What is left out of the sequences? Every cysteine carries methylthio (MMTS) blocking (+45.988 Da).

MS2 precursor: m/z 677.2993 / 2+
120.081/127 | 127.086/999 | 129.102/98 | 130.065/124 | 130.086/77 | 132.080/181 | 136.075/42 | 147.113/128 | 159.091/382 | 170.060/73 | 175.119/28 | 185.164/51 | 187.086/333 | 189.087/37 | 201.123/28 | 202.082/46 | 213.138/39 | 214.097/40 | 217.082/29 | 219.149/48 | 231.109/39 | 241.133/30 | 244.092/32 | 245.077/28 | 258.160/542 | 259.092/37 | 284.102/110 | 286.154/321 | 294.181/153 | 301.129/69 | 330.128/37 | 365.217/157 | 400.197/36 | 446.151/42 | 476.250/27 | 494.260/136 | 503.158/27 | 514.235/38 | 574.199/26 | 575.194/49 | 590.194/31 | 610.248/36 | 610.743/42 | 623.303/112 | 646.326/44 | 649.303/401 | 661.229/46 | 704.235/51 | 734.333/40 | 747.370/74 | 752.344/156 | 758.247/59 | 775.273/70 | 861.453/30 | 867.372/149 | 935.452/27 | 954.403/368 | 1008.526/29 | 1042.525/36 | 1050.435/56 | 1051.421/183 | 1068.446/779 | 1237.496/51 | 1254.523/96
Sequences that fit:
- VWNSDEEEAFK	0.99
Modifications: none; Chemical formula: C60H84N14O22; Precursor error: -3.3 ppm; Explained intensity: 57%; Bonds covered: 10 of 10; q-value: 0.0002; Neutral mass: 1352.584 Da; Order not fixed by the main ion series: none
Ion assignments:
120.081/127 "Imm-F" | 127.086/999 "unassigned" | 129.102/98 "y1-H2O" | 130.065/124 "unassigned" | 130.086/77 "y1-NH3" | 132.080/181 "unassigned" | 136.075/42 "unassigned" | 147.113/128 "y1" | 159.091/382 "Imm-W" | 170.060/73 "unassigned" | 175.119/28 "unassigned" | 185.164/51 "unassigned" | 187.086/333 "unassigned" | 189.087/37 "unassigned" | 201.123/28 "unassigned" | 202.082/46 "int NS" | 213.138/39 "unassigned" | 214.097/40 "unassigned" | 217.082/29 "int DE-CO" | 219.149/48 "unassigned" | 231.109/39 "unassigned" | 241.133/30 "unassigned" | 244.092/32 "unassigned" | 245.077/28 "int DE" | 258.160/542 "a2" | 259.092/37 "int EE" | 284.102/110 "unassigned" | 286.154/321 "b2" | 294.181/153 "y2" | 301.129/69 "int WN" | 330.128/37 "int EEA" | 365.217/157 "y3" | 400.197/36 "b3" | 446.151/42 "int NSDE" | 476.250/27 "y4-H2O" | 494.260/136 "y4" | 503.158/27 "int DEEE" | 514.235/38 "unassigned" | 574.199/26 "unassigned" | 575.194/49 "unassigned" | 590.194/31 "unassigned" | 610.248/36 "unassigned" | 610.743/42 "unassigned" | 623.303/112 "y5" | 646.326/44 "unassigned" | 649.303/401 "unassigned" | 661.229/46 "unassigned" | 704.235/51 "unassigned" | 734.333/40 "y6-H2O" | 747.370/74 "unassigned" | 752.344/156 "y6" | 758.247/59 "unassigned" | 775.273/70 "unassigned" | 861.453/30 "unassigned" | 867.372/149 "y7" | 935.452/27 "unassigned" | 954.403/368 "y8" | 1008.526/29 "unassigned" | 1042.525/36 "unassigned" | 1050.435/56 "y9-H2O" | 1051.421/183 "y9-NH3" | 1068.446/779 "y9" | 1237.496/51 "y10-NH3" | 1254.523/96 "y10"

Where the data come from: The sample was prepared from Marchantia polymorpha. enzyme=trypsin. MS2 spectra: HCD, acquired on Orbitrap Exploris 480.